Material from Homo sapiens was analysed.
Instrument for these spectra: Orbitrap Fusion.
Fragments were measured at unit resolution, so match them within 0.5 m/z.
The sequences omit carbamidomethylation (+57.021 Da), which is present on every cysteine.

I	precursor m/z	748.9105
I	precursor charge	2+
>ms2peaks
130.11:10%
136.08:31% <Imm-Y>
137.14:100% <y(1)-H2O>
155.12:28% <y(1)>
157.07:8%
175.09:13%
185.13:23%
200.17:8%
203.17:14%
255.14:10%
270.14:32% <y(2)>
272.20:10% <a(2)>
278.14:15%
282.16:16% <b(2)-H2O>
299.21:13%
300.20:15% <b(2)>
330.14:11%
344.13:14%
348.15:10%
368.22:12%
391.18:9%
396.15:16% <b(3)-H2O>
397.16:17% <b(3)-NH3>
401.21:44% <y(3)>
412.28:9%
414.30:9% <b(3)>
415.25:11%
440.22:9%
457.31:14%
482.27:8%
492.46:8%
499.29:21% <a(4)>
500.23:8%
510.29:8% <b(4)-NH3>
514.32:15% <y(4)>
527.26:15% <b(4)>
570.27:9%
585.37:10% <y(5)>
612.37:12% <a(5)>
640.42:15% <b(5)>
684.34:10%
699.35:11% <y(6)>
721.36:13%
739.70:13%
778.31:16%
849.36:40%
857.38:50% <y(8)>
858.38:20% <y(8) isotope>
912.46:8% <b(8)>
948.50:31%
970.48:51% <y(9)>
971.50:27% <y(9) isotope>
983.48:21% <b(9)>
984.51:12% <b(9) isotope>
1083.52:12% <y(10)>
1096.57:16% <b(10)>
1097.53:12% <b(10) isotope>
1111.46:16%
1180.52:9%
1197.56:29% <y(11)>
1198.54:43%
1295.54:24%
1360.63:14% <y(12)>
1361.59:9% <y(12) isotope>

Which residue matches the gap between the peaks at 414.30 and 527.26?
The gap amounts to 112.96; the matching residue is leucine or isoleucine (L/I) at residue mass 113.08.

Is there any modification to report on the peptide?
Yes, a heavy SILAC label on K1 and a heavy SILAC label on K13.

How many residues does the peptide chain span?
Residue count: 13.

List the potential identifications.
K[Label:13C(6)15N(2)]YNILGTNAIMDK[Label:13C(6)15N(2)] (confidence 99%)

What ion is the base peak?
What appears at m/z 137.14 is y(1)-H2O, namely the last residue (K), charge 1+ after loss of water.

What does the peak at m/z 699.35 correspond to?
Identity of m/z 699.35: y(6) - the last 6 residues (NAIMDK), charge 1+.